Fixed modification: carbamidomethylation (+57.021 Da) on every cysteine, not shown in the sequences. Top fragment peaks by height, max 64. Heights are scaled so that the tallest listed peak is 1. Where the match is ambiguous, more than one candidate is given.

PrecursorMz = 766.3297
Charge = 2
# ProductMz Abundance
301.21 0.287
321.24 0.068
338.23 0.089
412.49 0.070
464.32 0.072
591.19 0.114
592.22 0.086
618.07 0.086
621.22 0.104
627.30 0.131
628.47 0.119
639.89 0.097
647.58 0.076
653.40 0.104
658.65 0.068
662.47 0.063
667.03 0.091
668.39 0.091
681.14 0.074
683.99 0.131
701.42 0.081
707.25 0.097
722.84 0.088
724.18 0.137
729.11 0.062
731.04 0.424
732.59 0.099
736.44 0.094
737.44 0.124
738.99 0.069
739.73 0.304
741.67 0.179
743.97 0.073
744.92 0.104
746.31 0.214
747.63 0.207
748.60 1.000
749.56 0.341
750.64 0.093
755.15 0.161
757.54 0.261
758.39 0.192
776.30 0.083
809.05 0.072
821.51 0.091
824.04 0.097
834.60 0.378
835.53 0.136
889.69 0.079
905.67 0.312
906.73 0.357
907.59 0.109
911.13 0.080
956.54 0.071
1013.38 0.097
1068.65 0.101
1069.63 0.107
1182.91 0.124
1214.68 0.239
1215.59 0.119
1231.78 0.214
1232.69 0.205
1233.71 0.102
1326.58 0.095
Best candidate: ADYNYASNTCAPGK (99%)
Calculated mass: 1530.6409 Da
Cleavages seen: 7 of 13
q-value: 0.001
Residues whose order the peaks leave open: D2-Y3, N8-A11, P12-K14
Explained peaks: y3+ 301.21, b4+ 464.32, b5+ 627.30, y13++ 731.04, y7+ 747.63, y8+ 834.60, y8+ iso1 835.53, y9+ 905.67, y10+ 1068.65, y11+ 1182.91, b11-NH3+ 1214.68, b11-NH3+ iso1 1215.59, b11+ 1231.78, b11+ iso1 1232.69

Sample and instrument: The sample was taken from Selaginella moellendorffii. Native extract in Tris/NaCl/NP40 buffer; SEC or triple-column ion exchange (PolyWax, PolyWax, PolyCAT) HPLC fractionation; SP3 or ultrafiltration buffer exchange, reduction/alkylation, trypsin digest, C18 desalting; 75 min data-dependent LC-MS/MS on Orbitrap Fusion/Lumos. Sample conditions: run type: fraction series; material: green tissue; extract: native protein extract, size exclusion chromatography; fraction: SEC fraction 33. Proteins were proteolysed with trypsin. Note that the instrument was Orbitrap Fusion Lumos. MS2 resolution: low (0.5 m/z tolerance).